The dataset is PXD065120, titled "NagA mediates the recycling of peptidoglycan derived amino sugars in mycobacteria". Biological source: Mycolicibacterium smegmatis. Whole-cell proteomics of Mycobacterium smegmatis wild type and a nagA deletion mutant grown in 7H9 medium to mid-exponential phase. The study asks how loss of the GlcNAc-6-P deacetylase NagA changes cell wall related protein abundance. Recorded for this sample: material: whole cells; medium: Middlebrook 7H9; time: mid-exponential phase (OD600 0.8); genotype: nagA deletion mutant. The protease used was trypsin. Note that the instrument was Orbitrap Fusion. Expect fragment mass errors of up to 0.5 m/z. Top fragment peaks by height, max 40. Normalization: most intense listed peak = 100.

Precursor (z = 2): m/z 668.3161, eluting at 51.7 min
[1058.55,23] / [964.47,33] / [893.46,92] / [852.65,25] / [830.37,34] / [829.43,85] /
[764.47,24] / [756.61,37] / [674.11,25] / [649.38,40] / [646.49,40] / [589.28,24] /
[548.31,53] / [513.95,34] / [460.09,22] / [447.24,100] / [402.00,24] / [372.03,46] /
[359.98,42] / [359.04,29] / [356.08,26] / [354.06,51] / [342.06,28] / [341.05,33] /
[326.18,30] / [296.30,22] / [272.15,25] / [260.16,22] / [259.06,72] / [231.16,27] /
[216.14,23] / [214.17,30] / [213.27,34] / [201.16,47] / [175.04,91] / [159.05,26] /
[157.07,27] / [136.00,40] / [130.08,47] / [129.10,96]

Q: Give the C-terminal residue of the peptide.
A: Arginine, i.e. R.

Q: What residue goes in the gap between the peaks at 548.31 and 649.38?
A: Difference 101.07, in line with threonine (T) (residue mass 101.05).

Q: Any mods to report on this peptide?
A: Yes, it carries oxidation on M6.

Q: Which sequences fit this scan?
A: EELAPM[Oxidation]TPFER
Estimated confidence: 0.99
Close rivals: none close

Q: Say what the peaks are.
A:
m/z 175.04: y1+
m/z 548.31: y4+
m/z 649.38: y5+
m/z 893.46: y7+
m/z 447.24: y7++
m/z 964.47: y8+
m/z 259.06: b2+
m/z 157.07: y1-H2O+
m/z 231.16: a2+

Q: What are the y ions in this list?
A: y1, y4, y5, y7 and y8.

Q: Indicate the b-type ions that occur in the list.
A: b2.

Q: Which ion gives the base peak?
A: mz=447.24; ion=y7++; description=the last 7 residues (PMTPFER), charge 2+

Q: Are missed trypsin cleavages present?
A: No.